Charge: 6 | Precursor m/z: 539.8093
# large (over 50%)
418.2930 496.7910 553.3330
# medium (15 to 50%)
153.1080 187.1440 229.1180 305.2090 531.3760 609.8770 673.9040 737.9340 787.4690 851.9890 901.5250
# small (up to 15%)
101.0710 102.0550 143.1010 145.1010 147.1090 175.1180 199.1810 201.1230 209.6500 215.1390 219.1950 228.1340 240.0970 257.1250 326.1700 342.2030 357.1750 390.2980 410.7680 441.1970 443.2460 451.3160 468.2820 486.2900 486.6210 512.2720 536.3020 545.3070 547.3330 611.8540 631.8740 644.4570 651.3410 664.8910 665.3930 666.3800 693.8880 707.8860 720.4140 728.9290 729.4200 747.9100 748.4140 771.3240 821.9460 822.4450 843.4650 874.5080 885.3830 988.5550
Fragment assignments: 175.1180 -> y1, 410.7680 -> y4++, 468.2820 -> y5++, 496.7910 -> y6++, 553.3330 -> y7++, 609.8770 -> y8++, 673.9040 -> y9++, 737.9340 -> y10++, 787.4690 -> y11++, 851.9890 -> y12++, 901.5250 -> y13++, 418.2930 -> b1, 531.3760 -> b2, 644.4570 -> b3, 874.5080 -> b5, 988.5550 -> b6, 664.8910 -> y9-H2O++, 665.3930 -> y9-NH3++, 728.9290 -> y10-H2O++, 729.4200 -> y10-NH3++, 843.4650 -> y12-NH3++, 390.2980 -> a1, 187.1440 -> int TI-CO, 201.1230 -> int LD-CO, 215.1390 -> int TI, 228.1340 -> int VQ, 229.1180 -> int LD, 257.1250 -> int QQ, 342.2030 -> int ILD, 357.1750 -> int EVQ, 443.2460 -> int ETIV, 101.0710 -> imm. Q, 102.0550 -> imm. E, 305.2090 -> cleaved tag
Candidate peptides:
* (+304.21)-IILDDNTETIVEVQQLLGDNK(+304.21)VR (0.99)
PTMs: an iTRAQ 8-plex tag on the N-terminus and an iTRAQ 8-plex tag on K21; Theoretical neutral mass: 3232.8128 Da; Precursor mass error: -0.2 ppm; Intensity explained: 79%; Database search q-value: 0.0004; Protein match: ATP synthase subunit beta, chloroplastic (atpB, A0T0D2); Measured neutral mass: 3232.812 Da

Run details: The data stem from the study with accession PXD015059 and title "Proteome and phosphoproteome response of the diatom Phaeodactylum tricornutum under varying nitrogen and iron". The sample analysed here came from Phaeodactylum tricornutum. Conditions of this sample: material: cells. Protease used: trypsin. The peptides were measured on LTQ Orbitrap Velos.